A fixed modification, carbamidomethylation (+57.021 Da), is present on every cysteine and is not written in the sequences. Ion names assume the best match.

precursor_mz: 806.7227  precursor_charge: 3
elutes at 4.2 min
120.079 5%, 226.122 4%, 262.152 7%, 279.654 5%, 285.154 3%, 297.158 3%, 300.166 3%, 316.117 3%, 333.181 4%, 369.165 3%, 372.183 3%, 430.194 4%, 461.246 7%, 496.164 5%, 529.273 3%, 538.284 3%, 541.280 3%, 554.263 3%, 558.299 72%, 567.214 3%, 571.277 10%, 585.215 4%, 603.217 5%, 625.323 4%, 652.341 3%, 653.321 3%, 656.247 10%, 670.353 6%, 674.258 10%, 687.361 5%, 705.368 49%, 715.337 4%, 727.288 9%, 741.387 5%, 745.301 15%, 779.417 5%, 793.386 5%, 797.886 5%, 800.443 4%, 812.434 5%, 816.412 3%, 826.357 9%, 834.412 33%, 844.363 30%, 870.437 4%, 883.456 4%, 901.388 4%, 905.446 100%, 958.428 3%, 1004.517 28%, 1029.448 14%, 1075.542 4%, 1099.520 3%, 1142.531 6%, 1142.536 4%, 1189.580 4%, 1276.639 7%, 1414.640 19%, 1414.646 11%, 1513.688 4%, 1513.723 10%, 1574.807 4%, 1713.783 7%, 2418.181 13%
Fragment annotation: 262.152 = y2 +SR | 333.181 = y3 +A | 461.246 = y5 +GA | 558.299 = y6 +P | 279.654 = y6^2+ | 705.368 = y7 +F | 834.412 = y8 +E | 905.446 = y9 +A | 1004.517 = y10 +V | 1075.542 = y11 +A | 538.284 = y11^2+ | 1189.580 = y12 +N | 1276.639 = y13 +S | 1574.807 = y17 | 316.117 = b3 +EGE | 603.217 = b6 +SEA | 674.258 = b7 +A | 745.301 = b8 +A | 844.363 = b9 +V | 901.388 = b10 +G | 958.428 = b11 +G | 1029.448 = b12 +A | 1142.531 = b13 +I | 1414.646 = b16 +SNA | 1513.723 = b17 +V | 1713.783 = b19 +AE | 541.280 = y6-NH3 | 687.361 = y7-H2O | 816.412 = y8-H2O | 529.273 = y11-H2O^2+ | 585.215 = b6-H2O | 656.247 = b7-H2O | 727.288 = b8-H2O | 826.357 = b9-H2O | 285.154 = int NAV | 297.158 = int PGAA | 120.079 = immonium F
Possible peptides: {"EGESEAAAVGGAISNAVAEFPGAASR": 0.99}
Modifications: none
Bonds covered: 19 of 25
Residues the ladder does not order: E1-E3, S4-A6, G22-A23, S25-R26

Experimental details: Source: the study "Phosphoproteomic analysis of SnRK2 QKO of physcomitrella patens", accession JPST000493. The sample: organism: Physcomitrella patens. Protease for the digest: trypsin. MS used: TripleTOF 5600.